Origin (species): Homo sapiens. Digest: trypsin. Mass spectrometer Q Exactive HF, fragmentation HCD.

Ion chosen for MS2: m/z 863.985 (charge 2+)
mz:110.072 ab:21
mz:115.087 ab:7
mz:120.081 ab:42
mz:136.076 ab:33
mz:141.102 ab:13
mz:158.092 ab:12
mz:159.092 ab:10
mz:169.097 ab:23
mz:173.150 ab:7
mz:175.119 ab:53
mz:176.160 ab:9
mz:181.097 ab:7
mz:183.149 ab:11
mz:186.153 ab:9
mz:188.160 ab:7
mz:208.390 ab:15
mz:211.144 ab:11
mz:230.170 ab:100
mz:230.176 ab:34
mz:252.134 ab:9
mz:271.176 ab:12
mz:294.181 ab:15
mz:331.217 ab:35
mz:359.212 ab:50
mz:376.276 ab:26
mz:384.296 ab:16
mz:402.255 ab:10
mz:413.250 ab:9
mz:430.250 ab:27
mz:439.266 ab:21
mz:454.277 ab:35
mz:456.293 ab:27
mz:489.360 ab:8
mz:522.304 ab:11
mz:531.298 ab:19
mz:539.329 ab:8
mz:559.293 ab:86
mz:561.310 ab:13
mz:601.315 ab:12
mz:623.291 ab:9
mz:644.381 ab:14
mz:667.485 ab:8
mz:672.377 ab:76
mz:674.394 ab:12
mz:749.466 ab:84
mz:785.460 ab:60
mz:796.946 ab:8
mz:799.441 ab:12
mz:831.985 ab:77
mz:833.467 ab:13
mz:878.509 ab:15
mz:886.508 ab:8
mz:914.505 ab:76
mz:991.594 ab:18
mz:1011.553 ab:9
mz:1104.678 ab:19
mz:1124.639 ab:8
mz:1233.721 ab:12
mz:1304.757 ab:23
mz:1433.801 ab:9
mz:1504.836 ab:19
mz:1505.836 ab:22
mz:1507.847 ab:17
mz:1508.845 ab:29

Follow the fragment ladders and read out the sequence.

The 2+ precursor at m/z 863.985 corresponds to a neutral mass of 1725.955 Da.

Stepping through the b ions from the N-terminus, beginning from a proton (1.007):
b1 359.212: +358.205 = E with the terminal +229.16
b2 430.250: +71.038 = A
b3 559.293: +129.043 = E
b4 672.377: +113.084 = L/I
b5 785.460: +113.083 = L/I
b6 914.505: +129.045 = E
b7 1011.553: +97.048 = P
b8 1124.639: +113.086 = L/I
MH+ - H2O - last b ion: 584.31 = a stretch that the mass alone does not identify

What the steps support is [+229.1629]-EAELLEPL<584.31>; they leave the rest open. Leu and Ile weigh the same, so both are written L.

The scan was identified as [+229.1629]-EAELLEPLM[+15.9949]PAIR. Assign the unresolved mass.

The gap of 584.31 is M[+15.9949]PAIR, calculated 584.310.
Total: 1725.954 Da calculated, 1725.955 Da from the precursor.

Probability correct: 0.99
Assigned peaks: 230.170 = whole tag | 559.293 = b3 | 749.466 = y7-CH4SO | 831.985 = p-CH4SO^2 | 672.377 = b4 | 914.505 = b6 | 785.460 = b5 | 175.119 = y1 | 359.212 = b1 | 331.217 = a1 | 456.293 = y4 | 430.250 = b2 | 1304.757 = y12-CH4SO | 439.266 = y4-NH3 | 1104.678 = y10-CH4SO | 531.298 = a3 | 991.594 = y9-CH4SO | 878.509 = y8-CH4SO | 644.381 = a4 | 158.092 = y1-NH3 | 1233.721 = y11-CH4SO | 271.176 = y2-NH3 | 402.255 = a2 | 1011.553 = b7 | 1124.639 = b8 | 539.329 = y5-CH4SO | 886.508 = a6